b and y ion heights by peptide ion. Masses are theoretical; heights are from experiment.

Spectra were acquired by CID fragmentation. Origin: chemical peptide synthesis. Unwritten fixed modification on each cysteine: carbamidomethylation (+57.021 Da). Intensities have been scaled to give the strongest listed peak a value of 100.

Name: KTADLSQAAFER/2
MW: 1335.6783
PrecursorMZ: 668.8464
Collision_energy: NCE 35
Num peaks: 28
230.150 4 b2
301.187 4 b3
304.162 5 y2
308.669 1 b6++
361.185 1 y6++
404.701 1 y7++
408.217 1 b8++
416.214 30 b4
451.230 19 y3
461.243 1 y8++
517.269 1 b10++
522.267 24 y4
529.298 15 b5
554.275 1 y10++
593.304 35 y5
604.799 5 y11++
616.330 7 b6
721.363 30 y6
744.389 8 b7
808.395 100 y7
815.426 8 b8
886.463 12 b9
921.479 93 y8
1033.531 5 b10
1036.506 31 y9
1107.543 66 y10
1162.574 11 b11
1208.591 80 y11

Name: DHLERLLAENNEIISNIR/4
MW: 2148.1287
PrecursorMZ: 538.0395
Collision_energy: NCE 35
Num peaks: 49
175.119 1 y1
245.143 2 y4++
253.093 1 b2
255.473 1 b6+++
288.203 2 y2
293.168 1 b7+++
301.685 13 y5++
316.847 1 b8+++
326.164 1 b5++
358.227 8 y6++
359.861 1 b9+++
366.177 1 b3
382.706 1 b6++
402.246 7 y3
422.748 1 y7++
435.890 5 b11+++
439.248 1 b7++
474.767 3 b8++
478.904 76 b12+++
489.278 47 y4
539.288 1 b9++
552.313 1 y14+++
554.293 17 b14+++
595.327 1 y15+++
596.309 5 b10++
601.312 1 y10++
602.362 99 y5
621.318 1 b16+++
633.022 1 y16+++
636.831 2 y11++
651.321 1 b5
653.331 22 b11++
659.013 1 b17+++
678.708 1 y17+++
693.373 1 y12++
715.446 21 y6
717.852 100 b12++
749.915 1 y13++
764.405 1 b6
774.394 74 b13++
830.936 2 b14++
844.489 1 y7
874.452 1 b15++
877.489 1 b7
931.474 1 b16++
948.526 1 b8
1017.558 1 y17++
1077.569 1 b9
1191.612 1 b10

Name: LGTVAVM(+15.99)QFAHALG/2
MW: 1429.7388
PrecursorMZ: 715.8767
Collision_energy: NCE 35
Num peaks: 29
260.160 1 y3
272.160 1 b3
371.229 1 b4
372.195 1 y7++
397.219 2 y4
442.266 1 b5
468.257 2 y5
495.247 1 y9++
541.334 2 b6
580.300 2 y11++
586.300 14 b11++
615.325 3 y6
621.819 100 b12++
630.824 1 y12++
659.335 1 y13++
678.361 24 b13++
688.370 4 b7
743.383 2 y7
816.428 2 b8
890.419 8 y8
963.497 1 b9
989.487 7 y9
1034.534 2 b10
1060.524 7 y10
1159.593 1 y11
1171.593 1 b11
1242.630 3 b12
1260.641 1 y12
1317.662 1 y13

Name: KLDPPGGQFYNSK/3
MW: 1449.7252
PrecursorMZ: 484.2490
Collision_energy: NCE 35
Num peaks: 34
147.113 1 y1
174.598 1 y3++
234.145 4 y2
242.186 6 b2
256.129 1 y4++
276.163 6 b5++
304.674 5 b6++
329.663 39 y5++
333.184 12 b7++
348.188 10 y3
357.213 57 b3
393.693 16 y6++
397.214 67 b8++
422.203 7 y7++
454.266 13 b4
470.748 100 b9++
499.241 4 y9++
511.251 70 y4
547.767 31 y10++
551.319 2 b5
552.280 18 b10++
605.280 8 y11++
608.340 13 b6
609.301 12 b11++
652.817 6 b12++
658.320 88 y5
661.822 1 y12++
665.362 18 b7
786.378 4 y6
793.420 23 b8
843.400 1 y7
900.421 3 y8
940.489 1 b9
997.474 1 y9

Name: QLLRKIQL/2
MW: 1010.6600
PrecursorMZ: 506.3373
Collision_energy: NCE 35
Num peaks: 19
242.150 95 b2
251.173 1 y4++
256.171 1 b4++
260.160 38 y2
320.219 2 b5++
329.224 2 y5++
355.234 8 b3
373.245 14 y3
376.761 13 b6++
385.766 10 y6++
440.790 100 b7++
501.340 2 y4
511.335 18 b4
639.430 48 b5
657.441 22 y5
752.514 94 b6
770.525 57 y6
880.573 5 b7
883.609 7 y7

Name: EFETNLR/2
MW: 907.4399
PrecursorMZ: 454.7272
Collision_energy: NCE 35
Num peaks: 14
175.119 29 y1
252.150 1 y4++
277.118 7 b2
288.203 59 y2
316.672 19 y5++
390.206 2 y6++
402.246 70 y3
406.161 5 b3
503.294 100 y4
507.209 1 b4
621.251 1 b5
632.336 28 y5
734.336 1 b6
779.405 1 y6

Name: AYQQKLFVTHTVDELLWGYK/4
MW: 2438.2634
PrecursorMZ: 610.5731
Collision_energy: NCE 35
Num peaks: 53
184.102 1 y3++
235.108 5 b2
277.142 5 y4++
310.164 2 b5++
310.176 2 y2
333.684 11 y5++
363.166 2 b3
367.198 22 y3
390.226 3 y6++
406.221 1 b10+++
439.903 5 b11+++
440.240 5 b7++
454.235 1 y11+++
454.747 1 y7++
489.774 3 b8++
491.225 2 b4
511.268 3 b13+++
512.261 3 y8++
540.298 1 b9++
553.277 67 y4
554.282 36 b14+++
561.795 1 y9++
569.963 4 y14+++
591.977 12 b15+++
619.320 2 b5
629.672 7 b16+++
650.356 2 y16+++
659.351 2 b11++
666.361 35 y5
680.848 2 y11++
693.042 7 y17+++
708.885 3 b12++
710.705 3 b18+++
731.372 13 y12++
732.404 7 b6
766.399 7 b13++
779.445 4 y6
780.906 12 y13++
830.920 83 b14++
854.441 22 y14++
879.472 5 b7
887.462 100 b15++
908.488 2 y7
910.983 2 y15++
944.004 38 b16++
978.541 1 b8
1023.515 3 y8
1037.044 1 b17++
1065.555 2 b18++
1079.588 1 b9
1122.583 1 y9
1223.631 1 y10
1360.690 1 y11

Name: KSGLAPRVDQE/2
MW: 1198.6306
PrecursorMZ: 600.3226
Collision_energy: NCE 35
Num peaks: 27
216.134 4 b2
229.142 1 b5++
273.156 1 b3
276.119 8 y2
372.188 1 y6++
386.240 6 b4
391.146 1 y3
405.253 1 b8++
407.706 1 y7++
457.277 18 b5
462.767 32 b9++
464.248 1 y8++
490.214 1 y4
492.759 1 y9++
526.796 21 b10++
536.275 13 y10++
554.330 1 b6
646.315 2 y5
710.431 4 b7
743.368 81 y6
809.499 3 b8
814.405 54 y7
924.526 57 b9
927.489 8 y8
984.511 46 y9
1052.585 2 b10
1071.543 100 y10

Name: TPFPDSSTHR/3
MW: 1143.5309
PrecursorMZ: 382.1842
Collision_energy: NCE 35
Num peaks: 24
156.593 2 y2++
175.119 4 y1
199.108 13 b2
207.116 4 y3++
250.632 3 y4++
294.148 47 y5++
312.178 8 y2
346.176 8 b3
351.662 3 y6++
400.188 43 y7++
413.226 11 y3
443.229 1 b4
473.723 100 y8++
485.717 1 b9++
500.258 4 y4
522.249 30 y9++
558.256 18 b5
587.290 3 y5
645.288 2 b6
702.317 2 y6
732.320 1 b7
799.369 5 y7
833.368 1 b8
946.438 1 y8